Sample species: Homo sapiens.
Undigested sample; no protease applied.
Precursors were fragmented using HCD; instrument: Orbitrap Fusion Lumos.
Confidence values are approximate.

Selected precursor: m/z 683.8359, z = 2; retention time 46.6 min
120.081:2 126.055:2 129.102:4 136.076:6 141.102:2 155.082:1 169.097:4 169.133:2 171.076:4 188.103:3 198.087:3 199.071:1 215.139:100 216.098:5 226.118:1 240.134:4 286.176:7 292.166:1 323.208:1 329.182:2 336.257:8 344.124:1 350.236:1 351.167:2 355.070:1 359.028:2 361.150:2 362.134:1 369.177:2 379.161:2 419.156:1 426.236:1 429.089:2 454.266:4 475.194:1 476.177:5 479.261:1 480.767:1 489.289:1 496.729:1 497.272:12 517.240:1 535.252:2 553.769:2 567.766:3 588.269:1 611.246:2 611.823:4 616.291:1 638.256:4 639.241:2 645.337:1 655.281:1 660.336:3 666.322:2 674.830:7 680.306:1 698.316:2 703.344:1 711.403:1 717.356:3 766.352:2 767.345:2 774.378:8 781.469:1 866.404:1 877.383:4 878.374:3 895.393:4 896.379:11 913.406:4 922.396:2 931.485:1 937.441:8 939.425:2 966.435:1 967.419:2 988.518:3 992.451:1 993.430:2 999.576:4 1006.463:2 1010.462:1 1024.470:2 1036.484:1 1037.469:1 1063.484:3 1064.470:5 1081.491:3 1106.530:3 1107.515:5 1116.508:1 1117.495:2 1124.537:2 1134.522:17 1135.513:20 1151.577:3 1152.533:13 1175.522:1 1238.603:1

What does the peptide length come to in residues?
The peptide is 13 residues long.

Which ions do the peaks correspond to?
136.076 Imm-Y; 141.102 int(PA-CO); 169.097 int(PA); 188.103 a2; 198.087 b2-H2O; 199.071 b2-NH3; 215.139 y2; 216.098 b2; 240.134 int(PAA); 286.176 y3; 292.166 int(YK); 351.167 a3; 361.150 b3-H2O; 362.134 b3-NH3; 369.177 int(EPAA); 379.161 b3; 419.156 b4-NH3; 426.236 int(KEPA); 454.266 y5; 475.194 b5-H2O; 476.177 b5-NH3; 496.729 b9-H2O^2; 567.766 b11-H2O^2; 616.291 b12-H2O^2; 638.256 b6-H2O; 639.241 b6-NH3; 674.830 prec-H2O^2; 711.403 y7; 766.352 b7-H2O; 895.393 b8-H2O; 896.379 b8-NH3; 913.406 b8; 931.485 y9; 988.518 y10; 992.451 b9-H2O; 993.430 b9-NH3; 1010.462 b9; 1063.484 b10-H2O; 1064.470 b10-NH3; 1081.491 b10; 1124.537 a11; 1134.522 b11-H2O; 1135.513 b11-NH3; 1151.577 y11; 1152.533 b11; 1238.603 y12

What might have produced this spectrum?
QSYGGYKEPAAPV [near certain, 99%]

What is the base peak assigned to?
The peak at m/z 215.139 is assigned to y2, which represents the last 2 residues (PV), charge 1+.